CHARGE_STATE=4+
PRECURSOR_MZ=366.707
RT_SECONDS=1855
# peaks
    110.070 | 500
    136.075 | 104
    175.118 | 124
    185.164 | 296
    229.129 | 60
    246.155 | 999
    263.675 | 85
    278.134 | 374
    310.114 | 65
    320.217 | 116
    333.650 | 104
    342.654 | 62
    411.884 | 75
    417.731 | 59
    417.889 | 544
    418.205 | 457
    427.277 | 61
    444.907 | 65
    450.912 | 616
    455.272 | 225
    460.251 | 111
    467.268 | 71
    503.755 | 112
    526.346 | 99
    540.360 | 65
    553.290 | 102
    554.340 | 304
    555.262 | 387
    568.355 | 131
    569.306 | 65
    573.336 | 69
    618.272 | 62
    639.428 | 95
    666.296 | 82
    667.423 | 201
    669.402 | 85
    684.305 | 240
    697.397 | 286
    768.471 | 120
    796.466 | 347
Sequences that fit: {"IVLRNAIEHGDAR": 0.99}
Explained intensity: 68%
Cleavages seen: 8 of 12
From protein: Glyceraldehyde-3-phosphate dehydrogenase (Rt10032_c15g5469, A0A511KM39)
Position in protein: 44-56
Precursor neutral mass: 1462.799 Da
Order taken from the database: L3-A6, G10-D11
Annotated peaks:
110.070 imm(H)
175.118 y1
185.164 a2
229.129 y2-NH3
246.155 y2
278.134 y5++
310.114 HGD internal
333.650 y6-H2O++
342.654 y6++
417.889 y11+++
418.205 y4
450.912 y12+++
455.272 LRNA internal
555.262 y5
639.428 a6
666.296 y6-H2O
667.423 b6
684.305 y6

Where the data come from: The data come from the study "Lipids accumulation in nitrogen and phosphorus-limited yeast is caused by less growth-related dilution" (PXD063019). Species listed for the study: Yarrowia lipolytica and Rhodotorula toruloides. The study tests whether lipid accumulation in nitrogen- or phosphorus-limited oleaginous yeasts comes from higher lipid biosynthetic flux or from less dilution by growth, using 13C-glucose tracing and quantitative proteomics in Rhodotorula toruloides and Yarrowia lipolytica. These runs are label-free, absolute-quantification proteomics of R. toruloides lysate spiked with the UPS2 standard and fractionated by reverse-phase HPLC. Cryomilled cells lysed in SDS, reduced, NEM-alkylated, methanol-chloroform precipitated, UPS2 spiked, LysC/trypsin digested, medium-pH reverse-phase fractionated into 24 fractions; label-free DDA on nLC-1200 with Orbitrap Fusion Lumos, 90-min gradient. The protease here was trypsin. The fragmentation method was HCD.